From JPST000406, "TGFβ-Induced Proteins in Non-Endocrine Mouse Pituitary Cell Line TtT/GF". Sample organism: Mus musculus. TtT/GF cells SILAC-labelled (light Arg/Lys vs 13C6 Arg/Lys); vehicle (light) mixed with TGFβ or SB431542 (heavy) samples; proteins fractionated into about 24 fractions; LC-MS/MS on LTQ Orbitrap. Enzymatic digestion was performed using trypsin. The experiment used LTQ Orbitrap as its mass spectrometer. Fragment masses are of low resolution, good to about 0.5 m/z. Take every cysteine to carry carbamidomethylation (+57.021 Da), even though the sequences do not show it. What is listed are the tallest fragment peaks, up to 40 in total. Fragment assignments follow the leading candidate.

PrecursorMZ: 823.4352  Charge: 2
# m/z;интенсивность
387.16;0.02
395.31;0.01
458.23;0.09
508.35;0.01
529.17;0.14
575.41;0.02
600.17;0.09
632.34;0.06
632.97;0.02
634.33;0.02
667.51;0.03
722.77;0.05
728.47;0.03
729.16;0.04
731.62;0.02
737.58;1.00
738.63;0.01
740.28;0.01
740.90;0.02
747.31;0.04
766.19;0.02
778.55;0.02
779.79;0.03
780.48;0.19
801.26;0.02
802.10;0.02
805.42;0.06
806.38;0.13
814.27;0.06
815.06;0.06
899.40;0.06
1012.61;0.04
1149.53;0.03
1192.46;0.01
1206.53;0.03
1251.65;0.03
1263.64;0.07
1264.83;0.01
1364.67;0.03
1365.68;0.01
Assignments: 395.31 is y3 +LEK[+6.0201], 508.35 is y4 +L, 899.40 is y7 +NNY, 1012.61 is y8 +I, 1149.53 is y9 +H, 575.41 is y9^2, 1206.53 is y10 +G, 1263.64 is y11 +G, 632.34 is y11^2, 737.58 is y13^2 +PI, 634.33 is b7, 747.31 is b8 +I, 1251.65 is b12, 1364.67 is b13 +L, 728.47 is y13-H2O^2, 1264.83 is y11 iso1, 1365.68 is b13 iso1
Best hit: GDPIGGHINNYLLEK[+6.0201], probability 99%
Elemental formula: C67[13C]6H114N20O23 | Calculated mass: 1644.8567 Da | Error: -0.5 ppm | Intensity explained: 56% | Bond coverage: 9 of 14 | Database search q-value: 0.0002 | Source protein: Unconventional myosin-Id (Myo1d, Q5SYD0) | Protein positions: 174-188 | Protein's organism: Mus musculus | Measured neutral mass: 1644.856 Da | Residues the ladder does not order: G1-D2, P3-I4, N9-Y11, E14-K15